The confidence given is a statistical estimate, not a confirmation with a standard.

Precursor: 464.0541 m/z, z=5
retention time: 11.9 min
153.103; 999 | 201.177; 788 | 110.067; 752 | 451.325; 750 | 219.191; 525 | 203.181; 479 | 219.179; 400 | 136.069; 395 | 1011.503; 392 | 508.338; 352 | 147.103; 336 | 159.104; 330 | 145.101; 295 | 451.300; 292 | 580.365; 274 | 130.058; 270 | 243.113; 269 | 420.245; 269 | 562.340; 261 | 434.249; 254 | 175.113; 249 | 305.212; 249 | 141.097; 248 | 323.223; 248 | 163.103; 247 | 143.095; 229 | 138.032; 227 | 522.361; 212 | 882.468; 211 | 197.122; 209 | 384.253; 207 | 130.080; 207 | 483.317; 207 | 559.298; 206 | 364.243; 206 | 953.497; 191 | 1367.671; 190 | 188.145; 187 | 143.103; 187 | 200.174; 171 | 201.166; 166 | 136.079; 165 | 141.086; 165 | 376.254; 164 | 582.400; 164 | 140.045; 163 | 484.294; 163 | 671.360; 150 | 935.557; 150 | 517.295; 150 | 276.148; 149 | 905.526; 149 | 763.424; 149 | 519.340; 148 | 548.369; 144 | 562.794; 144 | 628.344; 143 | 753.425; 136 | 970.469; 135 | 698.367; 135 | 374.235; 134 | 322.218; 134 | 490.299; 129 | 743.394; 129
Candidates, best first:
* [+304.2054]-YREEELENLRGDGK[+304.2054], 90%
Modified residues: an iTRAQ 8-plex tag on the N-terminus and an iTRAQ 8-plex tag on K14
Elemental formula: C85[13C]14H162N28[15N]2O33
Error: +0.4 ppm
Intensity explained: 15%
Backbone bonds with an ion: 7 of 13
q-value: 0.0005
Neutral mass: 2315.234 Da
Annotated peaks:
153.103; 999 "?" | 201.177; 788 "?" | 110.067; 752 "?" | 451.325; 750 "y1" | 219.191; 525 "?" | 203.181; 479 "?" | 219.179; 400 "?" | 136.069; 395 "?" | 1011.503; 392 "b5" | 508.338; 352 "y2" | 147.103; 336 "?" | 159.104; 330 "?" | 145.101; 295 "?" | 451.300; 292 "?" | 580.365; 274 "?" | 130.058; 270 "?" | 243.113; 269 "?" | 420.245; 269 "?" | 562.340; 261 "?" | 434.249; 254 "?" | 175.113; 249 "?" | 305.212; 249 "tag ion" | 141.097; 248 "?" | 323.223; 248 "?" | 163.103; 247 "?" | 143.095; 229 "?" | 138.032; 227 "?" | 522.361; 212 "?" | 882.468; 211 "b4" | 197.122; 209 "?" | 384.253; 207 "?" | 130.080; 207 "?" | 483.317; 207 "?" | 559.298; 206 "?" | 364.243; 206 "?" | 953.497; 191 "?" | 1367.671; 190 "b8" | 188.145; 187 "?" | 143.103; 187 "?" | 200.174; 171 "?" | 201.166; 166 "?" | 136.079; 165 "?" | 141.086; 165 "?" | 376.254; 164 "?" | 582.400; 164 "?" | 140.045; 163 "?" | 484.294; 163 "?" | 671.360; 150 "?" | 935.557; 150 "?" | 517.295; 150 "?" | 276.148; 149 "?" | 905.526; 149 "?" | 763.424; 149 "?" | 519.340; 148 "?" | 548.369; 144 "?" | 562.794; 144 "b6^2" | 628.344; 143 "?" | 753.425; 136 "b3" | 970.469; 135 "?" | 698.367; 135 "?" | 374.235; 134 "?" | 322.218; 134 "?" | 490.299; 129 "?" | 743.394; 129 "?"

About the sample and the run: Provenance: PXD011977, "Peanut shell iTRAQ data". Derived from Arachis hypogaea. Conditions of this sample: run type: fraction series; material: shell; extract: high-pH reversed-phase peptide fraction; itraq channels: mixed treatment conditions. Proteolysis was carried out with trypsin. Instrument used: TripleTOF 5600.